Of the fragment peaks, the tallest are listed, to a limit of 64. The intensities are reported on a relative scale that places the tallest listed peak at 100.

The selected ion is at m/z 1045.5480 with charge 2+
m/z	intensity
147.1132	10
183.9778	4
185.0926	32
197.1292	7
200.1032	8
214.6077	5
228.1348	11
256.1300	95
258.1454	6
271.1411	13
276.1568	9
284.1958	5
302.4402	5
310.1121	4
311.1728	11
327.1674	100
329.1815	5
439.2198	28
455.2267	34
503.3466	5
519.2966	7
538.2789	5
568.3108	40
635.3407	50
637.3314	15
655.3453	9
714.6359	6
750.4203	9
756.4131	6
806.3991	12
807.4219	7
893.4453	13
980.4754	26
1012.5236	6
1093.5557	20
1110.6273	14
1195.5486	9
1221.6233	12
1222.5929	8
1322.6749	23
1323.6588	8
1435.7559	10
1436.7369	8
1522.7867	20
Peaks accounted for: 147.1132 y1, 185.0926 b2, 197.1292 internal PV, 200.1032 internal AQ, 228.1348 a3, 256.1300 b3, 258.1454 y2-H2O, 271.1411 internal AAQ, 276.1568 y2, 311.1728 internal NPV, 327.1674 b4, 329.1815 internal QLS, 439.2198 y3, 455.2267 b5, 538.2789 y4, 568.3108 b6, 635.3407 y5, 637.3314 b7-H2O, 655.3453 b7, 750.4203 b8-H2O, 806.3991 y7, 893.4453 y8, 980.4754 y9, 1093.5557 y10, 1110.6273 b11, 1221.6233 y11, 1322.6749 y12, 1435.7559 y13, 1522.7867 y14
Ranking:
#1 (ac)-AAAAQLSLTQLSSGNPVYEK	0.99
PTMs: acetylation on the N-terminus
Chemical formula: C91H148N24O32
Calculated monoisotopic mass: 2089.0691 Da
Share of listed intensity explained: 88%
Cleavages seen: 17 of 19
Taxon: Homo sapiens
Neutral mass: 2089.081 Da
Order not fixed by the main ion series: A1-A2, G14-N15

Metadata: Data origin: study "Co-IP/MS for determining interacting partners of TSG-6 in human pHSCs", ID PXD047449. The sample under study is from Homo sapiens. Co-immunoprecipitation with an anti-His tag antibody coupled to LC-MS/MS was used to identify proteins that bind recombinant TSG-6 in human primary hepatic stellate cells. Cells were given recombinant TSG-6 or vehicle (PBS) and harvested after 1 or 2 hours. Experimental condition: material: primary hepatic stellate cells; treatment: vehicle (PBS); time: 1 h; extract: anti-His tag co-immunoprecipitation. Proteolysis: trypsin. Acquisition: HCD on Orbitrap Fusion.